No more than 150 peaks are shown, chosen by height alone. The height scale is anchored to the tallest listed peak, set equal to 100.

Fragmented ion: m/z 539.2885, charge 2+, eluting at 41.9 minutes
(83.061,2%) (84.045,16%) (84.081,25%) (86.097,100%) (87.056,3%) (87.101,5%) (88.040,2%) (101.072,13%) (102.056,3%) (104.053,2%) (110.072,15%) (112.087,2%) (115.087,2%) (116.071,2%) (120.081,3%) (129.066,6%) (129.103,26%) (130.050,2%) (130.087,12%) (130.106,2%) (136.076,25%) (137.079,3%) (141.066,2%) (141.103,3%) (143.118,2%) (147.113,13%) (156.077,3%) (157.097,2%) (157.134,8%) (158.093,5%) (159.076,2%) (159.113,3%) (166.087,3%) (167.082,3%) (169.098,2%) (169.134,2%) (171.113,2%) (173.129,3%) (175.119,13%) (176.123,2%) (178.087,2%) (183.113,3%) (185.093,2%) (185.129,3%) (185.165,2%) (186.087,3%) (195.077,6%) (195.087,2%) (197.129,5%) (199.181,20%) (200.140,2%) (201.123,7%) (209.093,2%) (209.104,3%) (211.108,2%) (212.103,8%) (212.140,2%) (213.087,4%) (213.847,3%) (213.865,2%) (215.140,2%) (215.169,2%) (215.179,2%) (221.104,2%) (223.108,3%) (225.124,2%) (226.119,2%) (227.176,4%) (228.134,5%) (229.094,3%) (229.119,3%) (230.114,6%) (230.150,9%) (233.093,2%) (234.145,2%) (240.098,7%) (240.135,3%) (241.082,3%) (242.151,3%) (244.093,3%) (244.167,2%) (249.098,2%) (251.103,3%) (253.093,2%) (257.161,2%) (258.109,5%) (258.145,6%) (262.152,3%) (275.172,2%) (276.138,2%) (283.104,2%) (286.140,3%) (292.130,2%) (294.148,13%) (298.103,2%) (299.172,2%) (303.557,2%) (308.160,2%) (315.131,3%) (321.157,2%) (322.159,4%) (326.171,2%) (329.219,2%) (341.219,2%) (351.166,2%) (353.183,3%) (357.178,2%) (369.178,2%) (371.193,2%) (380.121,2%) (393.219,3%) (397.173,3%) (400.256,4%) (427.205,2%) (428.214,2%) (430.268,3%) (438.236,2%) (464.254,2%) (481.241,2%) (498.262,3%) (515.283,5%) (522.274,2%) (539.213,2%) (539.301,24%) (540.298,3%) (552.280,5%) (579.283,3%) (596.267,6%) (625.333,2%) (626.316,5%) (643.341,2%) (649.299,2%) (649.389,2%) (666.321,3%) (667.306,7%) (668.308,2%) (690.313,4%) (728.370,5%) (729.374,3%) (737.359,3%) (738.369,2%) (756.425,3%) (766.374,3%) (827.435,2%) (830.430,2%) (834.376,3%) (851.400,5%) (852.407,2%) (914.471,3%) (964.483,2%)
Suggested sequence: ILNANGGYQK (0.99)
Modified residues: none; Formula: C47H76N14O15; Calculated mass: 1076.5615 Da; Precursor mass error: +0.9 ppm; Explained intensity: 44%; Measured neutral mass: 1076.562 Da; Residues the ladder does not order: none
Peak identities: immonium Q-NH3 84.045; immonium K-NH3 84.081; immonium L/I 86.097; immonium N 87.056; immonium L/I M+1 87.101; immonium Q 101.072; y1-H2O 129.103; y1-NH3 130.087; y1-H2O M+1 130.106; immonium Y 136.076; immonium Y M+1 137.079; y1 147.113; a2 199.181; b2 227.176; int(NGG) 229.094; y2-H2O 257.161; y2-NH3 258.145; y2 275.172; int(LNA) 299.172; b3 341.219; y7 2+ 369.178; y3 438.236; y5 552.280; y6-NH3 649.299; y6 666.321; y7 737.359; y7 M+1 738.369; y8-NH3 834.376; y8 851.400; y8 M+1 852.407; y9 964.483
Probably mixed in: QEIQDAVM[+15.9949]K (2+), giving b2 258.109; y2 294.148; b3 371.193; y3 393.219; y4 464.254; y5 579.283

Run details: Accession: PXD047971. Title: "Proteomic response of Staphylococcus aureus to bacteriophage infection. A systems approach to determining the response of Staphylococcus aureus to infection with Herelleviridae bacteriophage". Source species: Staphylococcus aureus. Experimental condition: strain: SA191REV (sequence type 239); material: cells; medium: LB. Enzymatic digestion was performed using trypsin. The instrument in this experiment was Q Exactive HF.